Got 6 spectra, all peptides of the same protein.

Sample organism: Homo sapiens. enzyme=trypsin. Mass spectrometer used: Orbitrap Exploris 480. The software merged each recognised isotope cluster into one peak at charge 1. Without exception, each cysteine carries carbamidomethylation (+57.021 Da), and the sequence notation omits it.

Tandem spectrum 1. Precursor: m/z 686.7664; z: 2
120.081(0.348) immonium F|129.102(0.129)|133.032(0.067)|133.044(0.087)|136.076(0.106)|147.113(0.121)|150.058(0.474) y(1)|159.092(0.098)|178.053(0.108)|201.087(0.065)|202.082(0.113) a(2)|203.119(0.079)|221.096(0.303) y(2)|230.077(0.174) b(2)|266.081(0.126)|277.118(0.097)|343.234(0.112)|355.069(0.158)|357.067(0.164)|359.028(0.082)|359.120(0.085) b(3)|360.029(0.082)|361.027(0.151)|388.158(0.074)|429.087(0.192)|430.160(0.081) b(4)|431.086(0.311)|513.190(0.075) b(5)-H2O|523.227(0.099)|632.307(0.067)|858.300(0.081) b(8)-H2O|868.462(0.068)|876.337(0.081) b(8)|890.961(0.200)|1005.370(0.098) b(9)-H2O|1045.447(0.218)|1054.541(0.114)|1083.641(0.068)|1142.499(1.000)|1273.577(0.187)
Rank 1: DNEATSEEFEAM
ID confidence: high
Runners-up: none in contention

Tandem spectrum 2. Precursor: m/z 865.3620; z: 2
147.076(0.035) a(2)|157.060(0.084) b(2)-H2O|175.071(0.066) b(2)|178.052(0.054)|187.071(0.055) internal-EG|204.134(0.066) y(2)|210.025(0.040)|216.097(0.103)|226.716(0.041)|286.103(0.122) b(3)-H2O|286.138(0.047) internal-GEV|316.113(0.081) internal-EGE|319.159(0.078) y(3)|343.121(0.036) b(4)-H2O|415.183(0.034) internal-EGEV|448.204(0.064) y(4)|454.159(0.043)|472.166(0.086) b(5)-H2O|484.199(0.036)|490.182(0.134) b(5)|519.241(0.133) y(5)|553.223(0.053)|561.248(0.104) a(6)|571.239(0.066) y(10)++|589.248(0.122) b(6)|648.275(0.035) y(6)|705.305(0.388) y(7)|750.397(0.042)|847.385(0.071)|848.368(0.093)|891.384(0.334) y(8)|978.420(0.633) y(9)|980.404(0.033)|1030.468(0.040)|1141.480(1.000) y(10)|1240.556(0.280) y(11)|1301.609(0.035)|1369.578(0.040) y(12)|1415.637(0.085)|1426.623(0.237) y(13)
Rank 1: SSEGEVYSWGEAEDGK
ID confidence: high
Runners-up: none in contention

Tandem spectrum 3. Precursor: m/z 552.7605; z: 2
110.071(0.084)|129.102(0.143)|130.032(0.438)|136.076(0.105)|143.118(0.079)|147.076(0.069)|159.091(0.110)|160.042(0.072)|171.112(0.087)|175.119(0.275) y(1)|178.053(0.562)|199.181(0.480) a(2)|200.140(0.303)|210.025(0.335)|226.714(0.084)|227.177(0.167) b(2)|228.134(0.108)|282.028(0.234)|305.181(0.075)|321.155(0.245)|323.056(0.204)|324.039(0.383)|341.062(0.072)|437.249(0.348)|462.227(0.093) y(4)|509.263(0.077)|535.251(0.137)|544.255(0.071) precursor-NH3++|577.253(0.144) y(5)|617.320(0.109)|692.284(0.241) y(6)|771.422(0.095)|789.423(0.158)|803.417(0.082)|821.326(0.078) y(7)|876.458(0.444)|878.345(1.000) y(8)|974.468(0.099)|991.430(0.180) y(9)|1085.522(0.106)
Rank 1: LLGEN[Deamidated]DGETR
ID confidence: high
Runners-up: none in contention

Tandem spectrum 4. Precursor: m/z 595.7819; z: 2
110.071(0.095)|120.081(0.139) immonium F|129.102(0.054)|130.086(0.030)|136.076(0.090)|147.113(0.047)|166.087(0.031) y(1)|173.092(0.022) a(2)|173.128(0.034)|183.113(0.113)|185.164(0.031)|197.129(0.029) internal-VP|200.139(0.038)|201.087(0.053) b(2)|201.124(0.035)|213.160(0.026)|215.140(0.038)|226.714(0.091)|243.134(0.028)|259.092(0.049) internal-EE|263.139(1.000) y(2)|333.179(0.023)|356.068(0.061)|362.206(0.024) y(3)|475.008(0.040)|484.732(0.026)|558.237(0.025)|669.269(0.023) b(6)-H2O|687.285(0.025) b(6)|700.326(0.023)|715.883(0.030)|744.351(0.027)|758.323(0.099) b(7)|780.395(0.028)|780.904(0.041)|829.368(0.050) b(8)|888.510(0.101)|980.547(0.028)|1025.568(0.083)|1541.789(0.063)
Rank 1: AEEEDLAAVPF
ID confidence: high
Runners-up: none in contention

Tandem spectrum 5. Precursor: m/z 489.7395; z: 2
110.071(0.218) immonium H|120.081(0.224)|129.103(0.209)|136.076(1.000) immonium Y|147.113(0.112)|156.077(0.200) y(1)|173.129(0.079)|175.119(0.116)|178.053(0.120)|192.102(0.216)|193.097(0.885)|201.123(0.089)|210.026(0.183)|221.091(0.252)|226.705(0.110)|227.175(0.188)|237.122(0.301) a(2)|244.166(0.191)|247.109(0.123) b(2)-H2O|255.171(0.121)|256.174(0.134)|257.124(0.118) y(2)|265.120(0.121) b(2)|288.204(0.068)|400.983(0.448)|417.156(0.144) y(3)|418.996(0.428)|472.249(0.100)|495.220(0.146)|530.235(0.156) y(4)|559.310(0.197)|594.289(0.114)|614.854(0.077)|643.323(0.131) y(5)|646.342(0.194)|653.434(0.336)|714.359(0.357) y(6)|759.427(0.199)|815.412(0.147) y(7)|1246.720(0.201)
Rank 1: YTALLCTH
ID confidence: high
Runners-up: none in contention

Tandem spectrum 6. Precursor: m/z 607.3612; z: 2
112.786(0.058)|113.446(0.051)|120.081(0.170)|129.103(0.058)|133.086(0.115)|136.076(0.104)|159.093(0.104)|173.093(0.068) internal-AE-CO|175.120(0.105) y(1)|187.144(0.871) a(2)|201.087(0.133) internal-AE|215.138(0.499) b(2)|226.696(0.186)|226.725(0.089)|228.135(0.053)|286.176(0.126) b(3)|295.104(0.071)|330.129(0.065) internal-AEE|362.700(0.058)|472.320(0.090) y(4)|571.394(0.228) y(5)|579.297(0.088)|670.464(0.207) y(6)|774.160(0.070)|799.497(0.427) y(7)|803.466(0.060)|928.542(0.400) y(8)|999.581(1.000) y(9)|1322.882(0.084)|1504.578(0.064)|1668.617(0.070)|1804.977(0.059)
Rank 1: TLAEEVVALLR
ID confidence: high
Runners-up: none in contention

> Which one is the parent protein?
E3 ubiquitin-protein ligase HERC2 (HERC2, O95714).